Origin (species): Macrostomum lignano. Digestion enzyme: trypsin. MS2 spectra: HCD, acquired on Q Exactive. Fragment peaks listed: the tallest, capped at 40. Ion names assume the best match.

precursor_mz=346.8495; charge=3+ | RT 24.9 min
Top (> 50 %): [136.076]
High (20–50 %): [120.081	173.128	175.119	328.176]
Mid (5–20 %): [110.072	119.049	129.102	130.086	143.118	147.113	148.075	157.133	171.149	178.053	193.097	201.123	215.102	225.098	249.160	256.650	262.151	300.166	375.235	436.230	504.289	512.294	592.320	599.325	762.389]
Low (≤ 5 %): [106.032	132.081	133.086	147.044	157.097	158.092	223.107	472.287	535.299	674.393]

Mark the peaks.
H immonium	110.072
Y immonium	136.076
y1-NH3	158.092
internal LS-CO	173.128
y1	175.119
internal LS	201.123
internal SH	225.098
a2	249.160
y4++	256.650
y2	262.151
y5++	300.166
y3	375.235
y4	512.294
y5	599.325
y6	762.389

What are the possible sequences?
YIYSHLSR (prob. 99%)